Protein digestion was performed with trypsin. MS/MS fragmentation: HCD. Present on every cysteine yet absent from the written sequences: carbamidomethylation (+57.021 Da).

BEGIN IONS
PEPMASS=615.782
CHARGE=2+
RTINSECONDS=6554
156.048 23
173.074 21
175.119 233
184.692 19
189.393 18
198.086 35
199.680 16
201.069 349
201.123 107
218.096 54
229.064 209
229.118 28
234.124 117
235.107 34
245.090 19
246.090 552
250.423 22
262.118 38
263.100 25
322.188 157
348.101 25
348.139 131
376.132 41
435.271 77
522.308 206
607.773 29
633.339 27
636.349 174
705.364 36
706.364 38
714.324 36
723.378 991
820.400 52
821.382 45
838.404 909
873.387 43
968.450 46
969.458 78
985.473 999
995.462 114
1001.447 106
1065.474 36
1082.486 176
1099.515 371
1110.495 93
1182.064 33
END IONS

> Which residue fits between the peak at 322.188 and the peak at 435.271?
The step is 113.083; leucine or isoleucine (L/I) has residue mass 113.084 and matches it.

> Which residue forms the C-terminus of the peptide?
R, that is, arginine.

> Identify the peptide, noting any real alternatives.
MNFDSNSLFR
Match probability: 0.99

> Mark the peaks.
{"175.119": "y1", "201.123": "int SL", "218.096": "a2", "229.064": "b2-NH3", "234.124": "int NF-CO", "246.090": "b2", "262.118": "int NF", "322.188": "y2", "376.132": "b3-NH3", "435.271": "y3", "522.308": "y4", "636.349": "y5", "705.364": "y6-H2O", "723.378": "y6", "820.400": "y7-H2O", "821.382": "y7-NH3", "838.404": "y7", "968.450": "y8-NH3", "985.473": "y8", "1082.486": "y9-NH3", "1099.515": "y9"}

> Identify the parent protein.
Succinate--CoA ligase [ADP-forming] subunit beta (sucC, Q6MGW1, Bdellovibrio bacteriovorus), residues 216 to 225.

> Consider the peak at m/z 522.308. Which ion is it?
mz=522.308; ion=y4; description=the last 4 residues (SLFR), charge 1+

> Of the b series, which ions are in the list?
b2.